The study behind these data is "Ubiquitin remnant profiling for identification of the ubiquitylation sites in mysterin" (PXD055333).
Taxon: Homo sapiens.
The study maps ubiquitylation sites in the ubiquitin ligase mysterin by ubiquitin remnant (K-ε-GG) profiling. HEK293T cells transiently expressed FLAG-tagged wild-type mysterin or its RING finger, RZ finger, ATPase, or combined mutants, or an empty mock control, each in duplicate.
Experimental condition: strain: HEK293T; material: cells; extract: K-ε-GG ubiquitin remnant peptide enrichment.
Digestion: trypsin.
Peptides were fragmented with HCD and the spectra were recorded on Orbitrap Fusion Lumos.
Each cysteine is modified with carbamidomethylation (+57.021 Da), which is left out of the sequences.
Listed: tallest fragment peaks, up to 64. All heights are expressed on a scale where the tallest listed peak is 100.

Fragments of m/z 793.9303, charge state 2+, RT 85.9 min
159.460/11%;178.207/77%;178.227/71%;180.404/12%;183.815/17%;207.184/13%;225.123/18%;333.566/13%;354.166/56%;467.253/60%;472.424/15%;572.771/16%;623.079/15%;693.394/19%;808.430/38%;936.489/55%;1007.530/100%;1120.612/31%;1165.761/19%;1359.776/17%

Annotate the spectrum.
- 808.430: y5
- 936.489: y6 +Q
- 1007.530: y7 +A
- 1120.612: y8 +L
- 225.123: b2 +(-17.03)-QL
- 354.166: b3 +E
- 467.253: b4 +L

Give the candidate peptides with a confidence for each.
(-17.03)-QLELLAQDYK(+114.04)LR (0.99)

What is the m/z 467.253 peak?
The signal at m/z 467.253 is annotated b4: the first 4 residues (QLEL), charge 1+.

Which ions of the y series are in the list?
y5, y6, y7 and y8.